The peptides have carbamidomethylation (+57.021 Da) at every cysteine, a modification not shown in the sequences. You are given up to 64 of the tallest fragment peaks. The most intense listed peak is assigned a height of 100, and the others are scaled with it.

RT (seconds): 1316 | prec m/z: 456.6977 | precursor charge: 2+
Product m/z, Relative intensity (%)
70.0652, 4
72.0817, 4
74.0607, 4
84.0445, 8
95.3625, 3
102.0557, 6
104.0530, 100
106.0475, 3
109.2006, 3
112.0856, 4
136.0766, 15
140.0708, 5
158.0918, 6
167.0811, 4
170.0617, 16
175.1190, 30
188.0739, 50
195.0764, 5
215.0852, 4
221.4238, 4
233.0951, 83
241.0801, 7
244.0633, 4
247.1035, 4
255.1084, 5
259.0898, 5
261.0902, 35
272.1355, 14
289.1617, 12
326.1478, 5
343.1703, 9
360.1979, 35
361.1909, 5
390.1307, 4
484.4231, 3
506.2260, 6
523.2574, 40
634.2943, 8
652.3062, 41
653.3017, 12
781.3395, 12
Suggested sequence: MEEYANR
Confidence in the match: 99%
Modified residues: none | Mass error: +0.1 ppm | Cleavages seen: 6 of 6 | Protein's organism: Streptococcus pneumoniae | Measured neutral mass: 911.381 Da | Residues the ladder does not order: none
Assigned peaks:
- y1, 175.1190
- y2, 289.1617
- y3, 360.1979
- y4, 523.2574
- y5, 652.3062
- y6, 781.3395
- b2, 261.0902
- b3, 390.1307
- y1-NH3, 158.0918
- y2-NH3, 272.1355
- y3-NH3, 343.1703
- y4-NH3, 506.2260
- y5-H2O, 634.2943
- a2, 233.0951
- EE-H2O internal, 241.0801
- EE internal, 259.0898
- E-H2O immonium, 84.0445
- E immonium, 102.0557
- M immonium, 104.0530
- R-NH3 immonium, 112.0856
- Y immonium, 136.0766

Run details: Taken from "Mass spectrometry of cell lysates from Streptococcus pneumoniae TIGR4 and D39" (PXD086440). Species in the dataset: Streptococcus pneumoniae TIGR4 and Streptococcus pneumoniae D39. Digested with trypsin. The mass spectrometer was Q Exactive HF.